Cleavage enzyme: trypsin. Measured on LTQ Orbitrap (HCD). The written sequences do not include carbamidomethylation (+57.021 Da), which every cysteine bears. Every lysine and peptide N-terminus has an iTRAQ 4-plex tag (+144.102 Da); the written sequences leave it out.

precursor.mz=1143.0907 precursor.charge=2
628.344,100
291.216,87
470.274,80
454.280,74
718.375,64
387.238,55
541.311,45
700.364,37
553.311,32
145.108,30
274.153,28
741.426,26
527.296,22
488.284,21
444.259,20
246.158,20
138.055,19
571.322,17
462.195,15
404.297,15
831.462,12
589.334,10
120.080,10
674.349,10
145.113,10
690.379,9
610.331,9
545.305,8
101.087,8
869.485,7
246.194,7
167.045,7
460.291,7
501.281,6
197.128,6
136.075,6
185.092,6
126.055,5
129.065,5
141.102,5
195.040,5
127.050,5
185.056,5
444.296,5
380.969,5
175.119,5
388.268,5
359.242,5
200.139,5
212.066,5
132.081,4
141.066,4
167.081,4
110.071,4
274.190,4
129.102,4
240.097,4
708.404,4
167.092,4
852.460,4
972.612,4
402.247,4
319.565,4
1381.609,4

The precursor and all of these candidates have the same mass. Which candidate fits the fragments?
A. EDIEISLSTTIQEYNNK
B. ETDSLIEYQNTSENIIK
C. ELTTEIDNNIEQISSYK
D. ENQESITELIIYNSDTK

C fits best. Matched b and y ions by option: 2 for A, 3 for B, 12 for C and 2 for D.

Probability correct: 99%
Explained peaks:
- immonium Y, 136.075
- intact tag, 145.108
- a1, 246.158
- b1, 274.153
- y1-17, 274.190
- y1, 291.216
- a2, 359.242
- b2, 387.238
- y2, 454.280
- a3, 460.291
- b3-18, 470.274
- b3, 488.284
- y3, 541.311
- b4-18, 571.322
- b4, 589.334
- y4-18, 610.331
- y4, 628.344
- a5, 690.379
- b5-18, 700.364
- b5, 718.375
- y5, 741.426
- b6, 831.462
- y6-17, 852.460
- y6, 869.485